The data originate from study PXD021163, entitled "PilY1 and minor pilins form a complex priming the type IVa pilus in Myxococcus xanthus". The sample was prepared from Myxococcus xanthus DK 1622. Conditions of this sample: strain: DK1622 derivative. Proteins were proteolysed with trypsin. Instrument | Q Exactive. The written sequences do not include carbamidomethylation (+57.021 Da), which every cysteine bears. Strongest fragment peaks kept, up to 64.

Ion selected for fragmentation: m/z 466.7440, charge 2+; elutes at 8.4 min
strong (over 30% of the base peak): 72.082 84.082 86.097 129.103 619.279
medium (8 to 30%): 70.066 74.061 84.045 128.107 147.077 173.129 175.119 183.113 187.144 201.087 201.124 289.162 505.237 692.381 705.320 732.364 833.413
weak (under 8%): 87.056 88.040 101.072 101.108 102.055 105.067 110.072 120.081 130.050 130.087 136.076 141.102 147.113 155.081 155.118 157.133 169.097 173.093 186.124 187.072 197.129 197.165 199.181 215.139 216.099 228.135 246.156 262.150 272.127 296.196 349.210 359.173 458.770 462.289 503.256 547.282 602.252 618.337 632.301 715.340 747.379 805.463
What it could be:
* VTINTDNR, 99%
Formula: C37H65N13O15; Monoisotopic mass: 931.4723 Da; Intensity explained: 56%; Bond coverage: 6 of 7; From protein: adenosine deaminase (add, Q1DC52); Position in protein: 276-283; Species: Myxococcus xanthus; Neutral mass: 931.473 Da
Peak assignments: immonium V at 72.08, immonium T at 74.06, immonium L/I at 86.10, immonium N at 87.06, immonium D at 88.04, a2 at 173.13, y1 at 175.12, b2-H2O at 183.11, internal TI-CO at 187.14, internal TI-H2O at 197.13, b2 at 201.12, internal TI at 215.14, internal NT at 216.10, internal IN at 228.14, y2 at 289.16, b3-H2O at 296.20, y4 at 505.24, y5-NH3 at 602.25, y5 at 619.28, y6-NH3 at 715.34, y6 at 732.36, y7 at 833.41